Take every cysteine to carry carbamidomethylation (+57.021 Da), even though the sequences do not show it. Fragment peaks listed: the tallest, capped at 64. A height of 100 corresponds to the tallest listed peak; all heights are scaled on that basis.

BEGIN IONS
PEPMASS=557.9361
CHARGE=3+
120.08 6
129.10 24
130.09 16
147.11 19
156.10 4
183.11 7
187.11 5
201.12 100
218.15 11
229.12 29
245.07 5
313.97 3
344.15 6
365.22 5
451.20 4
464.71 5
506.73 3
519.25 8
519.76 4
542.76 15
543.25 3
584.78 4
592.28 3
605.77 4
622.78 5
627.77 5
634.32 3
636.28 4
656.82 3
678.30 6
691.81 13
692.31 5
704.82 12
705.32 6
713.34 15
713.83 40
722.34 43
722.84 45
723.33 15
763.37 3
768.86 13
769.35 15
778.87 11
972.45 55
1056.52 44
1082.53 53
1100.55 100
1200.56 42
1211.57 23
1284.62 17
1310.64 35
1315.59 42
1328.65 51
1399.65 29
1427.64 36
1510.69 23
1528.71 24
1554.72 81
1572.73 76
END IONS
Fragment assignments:
120.08,F immonium
129.10,y1-H2O+
130.09,y1-NH3+
147.11,y1+
183.11,y3++
201.12,a2+
218.15,y2+
229.12,b2+
344.15,b3+
365.22,y3+
713.34,y12-H2O++
713.83,y12-NH3++
722.34,y12++
1211.57,y10-H2O+
1310.64,y11-H2O+
1328.65,y11+
1554.72,y13-H2O+
1572.73,y13+
Likeliest peptide: VEDVEPIWTSLFAK plus a calcium ion in place of two protons (+37.947 Da), site not determined
Estimated confidence: 0.40
Measured neutral mass: 1670.786 Da

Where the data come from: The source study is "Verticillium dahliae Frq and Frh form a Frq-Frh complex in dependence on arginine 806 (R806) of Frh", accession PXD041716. The sample under study is from Verticillium dahliae JR2. Enzyme: trypsin. Instrument | Q Exactive HF. Fragment peaks have been charge-reduced to 1+ wherever their charge could be determined.